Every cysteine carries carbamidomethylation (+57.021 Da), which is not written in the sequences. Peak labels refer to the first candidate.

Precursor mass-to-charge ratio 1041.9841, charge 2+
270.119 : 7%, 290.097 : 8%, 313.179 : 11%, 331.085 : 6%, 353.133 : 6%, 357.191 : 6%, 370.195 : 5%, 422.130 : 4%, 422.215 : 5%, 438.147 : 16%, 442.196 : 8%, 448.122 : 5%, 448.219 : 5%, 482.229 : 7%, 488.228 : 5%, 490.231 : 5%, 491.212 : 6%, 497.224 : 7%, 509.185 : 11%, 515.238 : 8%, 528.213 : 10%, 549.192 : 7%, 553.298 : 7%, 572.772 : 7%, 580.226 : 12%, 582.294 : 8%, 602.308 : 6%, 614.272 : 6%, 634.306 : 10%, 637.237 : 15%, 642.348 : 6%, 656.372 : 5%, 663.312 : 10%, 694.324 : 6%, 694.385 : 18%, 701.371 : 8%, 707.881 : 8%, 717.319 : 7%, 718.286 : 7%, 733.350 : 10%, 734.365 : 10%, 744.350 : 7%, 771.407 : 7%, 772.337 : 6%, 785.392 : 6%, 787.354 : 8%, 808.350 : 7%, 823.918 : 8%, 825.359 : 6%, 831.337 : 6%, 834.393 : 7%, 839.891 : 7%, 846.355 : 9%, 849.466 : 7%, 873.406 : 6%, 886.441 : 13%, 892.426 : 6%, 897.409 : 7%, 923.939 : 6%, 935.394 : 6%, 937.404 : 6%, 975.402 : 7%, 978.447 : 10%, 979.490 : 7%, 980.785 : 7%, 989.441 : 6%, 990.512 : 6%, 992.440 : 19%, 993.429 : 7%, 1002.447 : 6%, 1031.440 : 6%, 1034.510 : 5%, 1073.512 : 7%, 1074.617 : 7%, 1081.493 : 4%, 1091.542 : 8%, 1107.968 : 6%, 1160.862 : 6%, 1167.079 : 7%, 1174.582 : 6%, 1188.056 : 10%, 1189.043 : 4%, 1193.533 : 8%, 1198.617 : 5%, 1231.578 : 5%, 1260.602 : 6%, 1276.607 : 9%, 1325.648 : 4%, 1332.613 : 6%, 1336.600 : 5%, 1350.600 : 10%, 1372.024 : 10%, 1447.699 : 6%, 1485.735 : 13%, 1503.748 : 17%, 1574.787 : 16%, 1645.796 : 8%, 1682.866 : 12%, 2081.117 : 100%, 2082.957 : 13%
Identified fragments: {"y4+": 438.15, "y5+ +A": 509.19, "y6+ +A": 580.23, "y7+ +G": 637.24, "y10+ +QGL": 935.39, "y11+ +G": 992.44, "y15+": 1350.60, "b4+": 448.22, "b7+ +DVA": 733.35, "b8+ +T": 834.39, "b10+ +GS": 978.45, "b11+ +L": 1091.54, "b13+ +GQ": 1276.61, "b16+ +GLG": 1503.75, "b17+ +A": 1574.79, "b18+ +A": 1645.80, "y11-NH3+": 975.40, "y14-H2O+": 1231.58, "y15-H2O+": 1332.61, "b9-H2O+": 873.41, "b11-H2O+": 1073.51, "b16-H2O+": 1485.74, "prec+": 2082.96}
Call: AQFTDVATGSLGQGLGAACGMA
Confidence: 55%
Competing matches: QAFTDVATGSLGQGLGAACGMA (20%)
The peaks leave doubt about the order of one residue pair.

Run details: The sample material stems from Mus musculus. Conditions of this sample: material: sperm from caudal epididymis; time: 8 weeks old; multiplexed genotypes: Tmem232 knockout and wild type. The digest was prepared with trypsin. Mass spectrometer: timsTOF Pro. Charge deconvolution was applied to those fragments whose charge was readable.